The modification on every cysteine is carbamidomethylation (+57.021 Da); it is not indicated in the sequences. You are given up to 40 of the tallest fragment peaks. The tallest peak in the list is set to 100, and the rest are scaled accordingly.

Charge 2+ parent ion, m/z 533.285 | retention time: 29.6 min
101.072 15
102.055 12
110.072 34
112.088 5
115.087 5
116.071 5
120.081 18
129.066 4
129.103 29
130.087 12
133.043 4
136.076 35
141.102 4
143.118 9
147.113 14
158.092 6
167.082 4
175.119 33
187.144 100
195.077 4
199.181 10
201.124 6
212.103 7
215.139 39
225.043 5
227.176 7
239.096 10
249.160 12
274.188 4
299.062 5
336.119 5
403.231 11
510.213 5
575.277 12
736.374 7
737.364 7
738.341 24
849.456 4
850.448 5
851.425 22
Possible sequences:
1. TLIYGVN[Deamidated]ER (probable)
Modifications: deamidation on N7
Calculated monoisotopic mass: 1064.5502 Da
Cleavages seen: 4 of 8
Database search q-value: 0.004
From protein: Immmunoglobulin lambda light chain variable region (IGL, A0A0A1E6I9)
Protein's organism: Equus caballus
Observed mass: 1064.555 Da
Assignments:
m/z 102.055: imm(E)
m/z 112.088: imm(R-17)
m/z 136.076: imm(Y)
m/z 158.092: y1-17
m/z 175.119: y1
m/z 187.144: a2
m/z 199.181: internal LI-28
m/z 215.139: b2
m/z 227.176: internal LI
m/z 575.277: y5
m/z 738.341: y6
m/z 851.425: y7

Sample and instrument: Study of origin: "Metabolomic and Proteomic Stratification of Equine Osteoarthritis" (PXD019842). The material is from Equus caballus. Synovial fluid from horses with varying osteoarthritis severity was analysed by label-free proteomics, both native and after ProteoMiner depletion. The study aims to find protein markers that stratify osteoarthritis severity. The sample: material: synovial fluid; extract: native (no depletion). Enzyme: trypsin. MS instrument: Q Exactive.